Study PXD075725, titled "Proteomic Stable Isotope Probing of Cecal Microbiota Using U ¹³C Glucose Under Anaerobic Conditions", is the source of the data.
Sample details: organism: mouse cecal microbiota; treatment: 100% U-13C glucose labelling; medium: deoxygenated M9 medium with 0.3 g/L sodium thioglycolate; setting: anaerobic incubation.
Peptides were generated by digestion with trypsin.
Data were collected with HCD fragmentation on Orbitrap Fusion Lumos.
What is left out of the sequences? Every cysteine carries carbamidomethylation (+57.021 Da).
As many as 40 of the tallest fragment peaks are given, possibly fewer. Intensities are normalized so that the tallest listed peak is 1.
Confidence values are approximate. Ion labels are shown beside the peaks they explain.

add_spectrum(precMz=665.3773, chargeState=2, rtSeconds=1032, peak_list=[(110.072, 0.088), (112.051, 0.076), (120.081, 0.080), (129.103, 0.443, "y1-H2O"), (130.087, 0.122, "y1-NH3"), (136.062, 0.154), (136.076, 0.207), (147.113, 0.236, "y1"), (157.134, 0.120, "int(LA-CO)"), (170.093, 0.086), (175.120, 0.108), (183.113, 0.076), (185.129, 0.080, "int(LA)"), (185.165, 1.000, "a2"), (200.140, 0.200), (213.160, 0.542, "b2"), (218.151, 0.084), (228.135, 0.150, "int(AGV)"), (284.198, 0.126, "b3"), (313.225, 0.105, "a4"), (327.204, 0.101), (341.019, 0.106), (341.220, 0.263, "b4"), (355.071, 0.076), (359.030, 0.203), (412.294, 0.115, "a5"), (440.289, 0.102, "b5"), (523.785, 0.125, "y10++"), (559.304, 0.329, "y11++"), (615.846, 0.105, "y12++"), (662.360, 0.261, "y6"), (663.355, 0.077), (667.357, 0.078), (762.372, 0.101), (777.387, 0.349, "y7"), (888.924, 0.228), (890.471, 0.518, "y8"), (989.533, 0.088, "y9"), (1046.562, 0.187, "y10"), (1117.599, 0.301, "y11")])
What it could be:
1. VLAGVLDSNASRK - 99%
Modified residues: none; Calculated mass: 1328.7412 Da; Bonds covered: 8 of 12; Residues the ladder does not order: S8-R12